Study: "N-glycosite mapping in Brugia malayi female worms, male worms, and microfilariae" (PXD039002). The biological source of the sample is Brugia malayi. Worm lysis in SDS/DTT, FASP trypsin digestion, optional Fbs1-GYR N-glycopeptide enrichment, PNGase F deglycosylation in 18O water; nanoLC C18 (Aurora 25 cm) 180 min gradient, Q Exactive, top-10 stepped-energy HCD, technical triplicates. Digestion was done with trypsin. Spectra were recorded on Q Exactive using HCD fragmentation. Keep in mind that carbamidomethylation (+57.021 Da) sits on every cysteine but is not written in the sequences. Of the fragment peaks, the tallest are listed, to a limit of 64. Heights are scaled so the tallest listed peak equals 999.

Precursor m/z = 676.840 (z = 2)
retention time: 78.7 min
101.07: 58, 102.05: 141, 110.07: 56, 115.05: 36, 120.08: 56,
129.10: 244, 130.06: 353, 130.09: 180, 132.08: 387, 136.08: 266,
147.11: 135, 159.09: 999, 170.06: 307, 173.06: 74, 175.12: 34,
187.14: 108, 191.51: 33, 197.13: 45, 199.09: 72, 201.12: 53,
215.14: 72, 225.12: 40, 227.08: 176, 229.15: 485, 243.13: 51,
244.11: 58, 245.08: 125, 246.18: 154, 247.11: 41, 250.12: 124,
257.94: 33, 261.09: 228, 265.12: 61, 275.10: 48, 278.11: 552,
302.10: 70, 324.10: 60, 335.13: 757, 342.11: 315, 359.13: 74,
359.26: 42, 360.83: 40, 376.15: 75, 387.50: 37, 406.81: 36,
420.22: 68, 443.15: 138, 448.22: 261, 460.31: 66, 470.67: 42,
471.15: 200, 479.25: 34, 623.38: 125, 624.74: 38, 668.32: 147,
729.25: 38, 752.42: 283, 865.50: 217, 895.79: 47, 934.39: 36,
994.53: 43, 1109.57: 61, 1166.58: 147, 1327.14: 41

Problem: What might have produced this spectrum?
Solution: WGDEIEYTIVK
Chance of being right: 0.99

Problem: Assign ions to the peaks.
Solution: 147.11: y_1 +K, 246.18: y_2 +V, 359.26: y_3 +I, 460.31: y_4 +T, 623.38: y_5 +Y, 752.42: y_6 +E, 865.50: y_7 +I, 994.53: y_8 +E, 1109.57: y_9 +D, 1166.58: y_10 +G, 244.11: b_2 +WG, 359.13: b_3 +D, 129.10: y_1-H2O, 130.09: y_1-NH3, 229.15: y_2-NH3, 668.32: precursor-NH3++, 302.10: GDE internal, 102.05: immonium E, 136.08: immonium Y, 159.09: immonium W

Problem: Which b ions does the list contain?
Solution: b2 and b3.